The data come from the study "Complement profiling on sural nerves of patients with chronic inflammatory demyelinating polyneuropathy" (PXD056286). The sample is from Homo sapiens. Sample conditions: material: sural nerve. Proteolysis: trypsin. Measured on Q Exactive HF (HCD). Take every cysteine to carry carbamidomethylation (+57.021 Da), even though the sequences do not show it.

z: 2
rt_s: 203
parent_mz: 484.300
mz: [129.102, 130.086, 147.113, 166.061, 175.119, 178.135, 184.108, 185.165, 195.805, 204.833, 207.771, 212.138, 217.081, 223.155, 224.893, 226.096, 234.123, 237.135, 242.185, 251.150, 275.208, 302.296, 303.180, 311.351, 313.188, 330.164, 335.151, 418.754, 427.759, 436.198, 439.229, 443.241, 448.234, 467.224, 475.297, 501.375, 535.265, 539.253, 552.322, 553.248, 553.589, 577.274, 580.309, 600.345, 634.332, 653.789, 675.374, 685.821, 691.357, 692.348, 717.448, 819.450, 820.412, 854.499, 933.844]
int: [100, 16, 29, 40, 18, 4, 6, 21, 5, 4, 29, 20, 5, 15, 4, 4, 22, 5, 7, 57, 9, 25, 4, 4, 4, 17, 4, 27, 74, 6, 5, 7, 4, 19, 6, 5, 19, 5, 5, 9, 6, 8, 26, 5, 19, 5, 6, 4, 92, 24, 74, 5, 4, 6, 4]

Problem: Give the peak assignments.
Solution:
ion	m/z
y1+	147.113
y2+	275.208
y4+	501.375
y6+	717.448
y7++	427.759
b2+	251.150
b4+	467.224
b5+	580.309
y1-H2O+	129.102
y1-NH3+	130.086
y7-H2O++	418.754
a2+	223.155
a4+	439.229
precursor-H2O++	475.297
internal SEI	330.164

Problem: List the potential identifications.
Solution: IHSEILKK
Confidence: 0.99
Could also be: none found
Probable co-eluting peptide: M(ox)KGVVCTR/2 at m/z 483.75, with y1+ 175.119, y3+ 436.198, y4+ 535.265, y5+ 634.332, y6+ 691.357, y7+ 819.450